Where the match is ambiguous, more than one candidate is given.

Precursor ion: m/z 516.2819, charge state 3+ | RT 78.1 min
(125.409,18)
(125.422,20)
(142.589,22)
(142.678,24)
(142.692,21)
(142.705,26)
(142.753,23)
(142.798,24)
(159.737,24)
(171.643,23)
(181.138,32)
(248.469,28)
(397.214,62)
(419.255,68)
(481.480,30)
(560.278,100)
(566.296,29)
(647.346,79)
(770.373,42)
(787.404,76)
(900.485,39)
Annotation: 181.14 [y1]; 397.21 [y3]; 419.26 [b4]; 560.28 [y4]; 647.35 [b6]; 770.37 [y6-NH3]; 787.40 [y6]; 900.49 [y7]
Top candidate: K(+4)TGQPMINLYTDR(+6)
Match probability: 99%
Competing matches: n/a
Molecular formula: C60[13C]6H105[2H]4N19O21S | Calculated mass: 1545.8218 Da | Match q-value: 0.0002 | Protein match: RNA-binding protein FUS (FUS, P35637) | Taxon: Homo sapiens

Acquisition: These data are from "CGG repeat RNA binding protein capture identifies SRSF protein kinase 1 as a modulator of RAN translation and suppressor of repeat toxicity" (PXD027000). The material is from Homo sapiens. Experimental condition: strain: HEK293T; material: cells; extract: FLAG pull-down of PP7-tagged RNA. Cleaved with trypsin. Fragment spectra were generated by HCD and measured on Orbitrap Fusion.